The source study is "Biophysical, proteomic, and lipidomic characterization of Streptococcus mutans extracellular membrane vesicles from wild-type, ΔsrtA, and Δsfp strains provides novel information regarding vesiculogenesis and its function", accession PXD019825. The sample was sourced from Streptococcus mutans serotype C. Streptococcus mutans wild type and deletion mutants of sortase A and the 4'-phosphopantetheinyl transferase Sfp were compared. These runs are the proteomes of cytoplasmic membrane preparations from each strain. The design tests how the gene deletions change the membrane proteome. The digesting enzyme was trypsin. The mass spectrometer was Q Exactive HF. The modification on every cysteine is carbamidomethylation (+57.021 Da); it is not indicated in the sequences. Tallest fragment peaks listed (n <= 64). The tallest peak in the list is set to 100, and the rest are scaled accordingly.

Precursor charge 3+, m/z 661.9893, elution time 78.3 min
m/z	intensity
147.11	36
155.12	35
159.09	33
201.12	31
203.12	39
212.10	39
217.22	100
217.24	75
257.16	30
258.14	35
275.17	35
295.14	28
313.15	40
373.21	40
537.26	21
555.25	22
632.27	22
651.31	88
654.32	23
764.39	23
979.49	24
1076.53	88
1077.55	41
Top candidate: VMGSQEYIPNTINFDQK
Chance of being right: 99%
Mods: none; Error: +2.7 ppm; Matched intensity: 58%; Bonds covered: 8 of 16; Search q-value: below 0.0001; Protein: DNA mismatch repair protein MutS (mutS, Q8DRW8); Location: 578-594; Organism: Streptococcus mutans; Order not fixed by the main ion series: V1-E6, Y7-I8, N10-T11, F14-D15
Marked peaks:
- y5, 651.31
- y9, 1076.53
- internal-PNT, 313.15
- internal-PN, 212.10
- a2, 203.12
- y1, 147.11
- y2-NH3, 258.14
- y2, 275.17
- y2-H2O, 257.16
- internal-PNT-H2O, 295.14
- y8, 979.49
- y6, 764.39
- b6, 632.27
- y4, 537.26